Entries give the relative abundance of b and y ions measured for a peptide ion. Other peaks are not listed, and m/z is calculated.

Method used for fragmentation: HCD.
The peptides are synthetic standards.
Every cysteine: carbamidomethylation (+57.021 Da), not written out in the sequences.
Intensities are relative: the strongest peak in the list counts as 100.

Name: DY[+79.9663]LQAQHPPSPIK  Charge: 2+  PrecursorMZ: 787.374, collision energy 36
147.113	12	y(1)
260.197	2	y(2)
357.250	18	y(3)
359.064	83	b(2)
444.282	6	y(4)
472.148	24	b(3)
541.334	13	y(5)
600.207	10	b(4)
608.346	3	y(11)^2+
638.387	100	y(6)
671.244	11	b(5)
775.446	12	y(7)
799.302	2	b(6)
903.505	5	y(8)
936.361	9	b(7)
974.542	21	y(9)
1102.600	8	y(10)
1215.684	3	y(11)

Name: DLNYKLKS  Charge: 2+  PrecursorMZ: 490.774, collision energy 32
106.050	13	y(1)
229.118	57	b(2)
234.145	34	y(2)
319.697	2	y(5)^2+
343.161	33	b(3)
347.229	20	y(3)
376.719	17	y(6)^2+
433.261	20	y(7)^2+
438.253	8	b(7)^2+
475.324	35	y(4)
506.225	11	b(4)
634.320	4	b(5)
638.387	50	y(5)
747.404	20	b(6)
752.430	100	y(6)
875.499	5	b(7)

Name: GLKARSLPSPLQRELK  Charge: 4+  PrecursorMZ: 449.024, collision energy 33
147.113	34	y(1)
171.113	16	b(2)
260.197	34	y(2)
263.677	4	b(5)^2+
295.184	3	y(7)^3+
307.193	6	b(6)^2+
337.203	2	y(5)^2+
356.545	11	y(9)^3+
363.735	20	b(7)^2+
370.245	2	b(4)
389.239	2	y(3)
393.745	3	y(6)^2+
412.261	10	b(8)^2+
442.272	76	y(7)^2+
455.777	53	b(9)^2+
468.953	2	b(13)^3+
475.284	2	y(12)^3+
485.788	17	y(8)^2+
498.963	43	y(13)^3+
504.303	5	b(10)^2+
511.967	18	b(14)^3+
526.346	2	b(5)
534.314	41	y(9)^2+
541.662	100	y(14)^3+
545.341	11	y(4)
549.662	3	b(15)^3+
560.846	2	b(11)^2+
579.356	2	y(15)^3+
613.378	6	b(6)
634.372	1	y(11)^2+
673.399	35	y(5)
726.462	16	b(7)
747.941	8	y(13)^2+
767.447	5	b(14)^2+
786.483	19	y(6)
883.536	30	y(7)
910.547	3	b(9)
970.568	9	y(8)
1067.621	2	y(9)

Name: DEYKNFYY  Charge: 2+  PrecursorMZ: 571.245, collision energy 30
182.081	100	y(1)
245.077	42	b(2)
345.145	22	y(2)
408.140	9	b(3)
536.235	17	b(4)
650.278	15	b(5)
734.351	11	y(5)
797.346	60	b(6)
897.414	17	y(6)
960.410	10	b(7)

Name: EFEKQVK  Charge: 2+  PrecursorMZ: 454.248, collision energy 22
147.113	80	y(1)
246.181	23	y(2)
277.118	30	b(2)
316.192	12	y(5)^2+
374.240	23	y(3)
389.727	63	y(6)^2+
502.335	51	y(4)
631.377	100	y(5)
662.314	19	b(5)
761.383	41	b(6)

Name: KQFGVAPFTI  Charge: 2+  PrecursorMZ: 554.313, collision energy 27
132.102	30	y(1)
233.150	84	y(2)
257.161	5	b(2)
364.708	14	b(7)^2+
380.218	6	y(3)
404.229	7	b(3)
461.251	2	b(4)
477.271	41	y(4)
488.766	10	b(9)^2+
548.308	34	y(5)
560.319	43	b(5)
631.356	100	b(6)
728.409	4	b(7)
851.466	3	y(8)
875.477	98	b(8)
976.525	29	b(9)

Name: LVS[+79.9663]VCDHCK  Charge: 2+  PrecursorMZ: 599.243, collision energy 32
147.113	27	y(1)
213.160	33	b(2)
307.143	51	y(2)
360.134	11	y(5)^2+
380.158	14	b(3)
493.167	6	y(7)^2+
559.229	23	y(4)
719.260	100	y(5)
818.328	34	y(6)
985.327	37	y(7)

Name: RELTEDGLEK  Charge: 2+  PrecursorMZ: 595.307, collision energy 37
147.113	50	y(1)
276.155	26	y(2)
286.151	6	b(2)
372.680	5	b(6)^2+
389.239	4	y(3)
399.235	7	b(3)
401.190	2	b(7)^2+
446.261	23	y(4)
500.283	9	b(4)
561.288	4	y(5)
629.325	20	b(5)
690.330	1	y(6)
744.352	69	b(6)
791.378	2	y(7)
801.374	100	b(7)
904.462	2	y(8)
914.458	41	b(8)
1033.505	2	y(9)
1043.500	28	b(9)

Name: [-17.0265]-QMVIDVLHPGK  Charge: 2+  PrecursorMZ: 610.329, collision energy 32
147.113	12	y(1)
204.134	7	y(2)
243.080	4	b(2)
301.187	82	y(3)
325.703	2	y(6)^2+
342.148	45	b(3)
383.216	1	y(7)^2+
438.246	25	y(4)
439.758	20	y(8)^2+
455.232	13	b(4)
489.293	6	y(9)^2+
551.330	23	y(5)
570.259	30	b(5)
650.398	31	y(6)
669.328	16	b(6)
765.425	100	y(7)
782.412	3	b(7)
878.509	40	y(8)
919.471	7	b(8)
977.578	4	y(9)

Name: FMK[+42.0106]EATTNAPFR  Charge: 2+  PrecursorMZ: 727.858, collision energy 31
175.119	7	y(1)
279.116	8	b(2)
322.187	3	y(2)
353.188	4	y(6)^2+
419.240	28	y(3)
449.222	35	b(3)
490.277	13	y(4)
578.264	6	b(4)
588.804	11	y(10)^2+
604.320	13	y(5)
649.301	1	b(5)
654.324	1	y(11)^2+
705.368	29	y(6)
806.416	50	y(7)
877.453	92	y(8)
1006.495	100	y(9)
1176.601	58	y(10)
1307.641	4	y(11)